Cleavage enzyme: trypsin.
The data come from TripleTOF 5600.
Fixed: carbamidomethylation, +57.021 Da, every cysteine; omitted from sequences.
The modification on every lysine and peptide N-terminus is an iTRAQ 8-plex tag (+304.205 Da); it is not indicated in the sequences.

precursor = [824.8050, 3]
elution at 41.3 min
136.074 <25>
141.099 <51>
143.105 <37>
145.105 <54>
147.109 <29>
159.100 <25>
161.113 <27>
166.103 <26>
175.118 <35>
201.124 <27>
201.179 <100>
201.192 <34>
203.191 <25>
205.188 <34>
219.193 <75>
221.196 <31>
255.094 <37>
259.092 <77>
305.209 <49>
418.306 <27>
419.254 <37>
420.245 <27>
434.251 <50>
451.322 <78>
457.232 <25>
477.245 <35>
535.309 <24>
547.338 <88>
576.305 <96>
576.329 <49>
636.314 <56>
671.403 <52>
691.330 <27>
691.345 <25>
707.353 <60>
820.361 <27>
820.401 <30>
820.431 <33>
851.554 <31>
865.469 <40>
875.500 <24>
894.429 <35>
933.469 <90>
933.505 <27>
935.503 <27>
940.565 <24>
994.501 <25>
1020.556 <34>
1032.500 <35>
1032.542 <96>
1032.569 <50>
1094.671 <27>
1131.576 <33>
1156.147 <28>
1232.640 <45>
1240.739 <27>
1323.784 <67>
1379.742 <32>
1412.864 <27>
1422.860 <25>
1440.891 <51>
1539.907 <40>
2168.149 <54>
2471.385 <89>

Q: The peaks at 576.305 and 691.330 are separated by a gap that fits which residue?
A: The separation is 115.025, consistent with aspartate (D) at residue mass 115.027.

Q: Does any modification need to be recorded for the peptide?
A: No modifications to list.

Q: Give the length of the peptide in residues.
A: Residues: 16.

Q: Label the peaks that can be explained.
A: y1 (175.12), y4 (477.25), y5 (576.31), y6 (691.33), y8 (933.47), y9 (1032.54), y11 (1232.64), y12 (1379.74), b1 (419.25), b2 (851.55), b4++ (547.34), b5 (1240.74), b6++ (671.40), b7 (1440.89), b8 (1539.91), b6-H2O (1323.78), b7-H2O (1422.86), a7 (1412.86), whole tag (305.21)

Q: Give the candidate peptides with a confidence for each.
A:
* NKLEFTVVLEDVTSNR (99%)

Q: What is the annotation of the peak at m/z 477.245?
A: The peak at m/z 477.245 is y4: the last 4 residues (TSNR), charge 1+.

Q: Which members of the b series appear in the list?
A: b1, b2, b4, b5, b6, b7 and b8.

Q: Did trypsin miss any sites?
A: Uncut after K2; total 1.

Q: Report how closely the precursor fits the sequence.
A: Compared with the calculated m/z (824.8021), the error amounts to +3.5 ppm.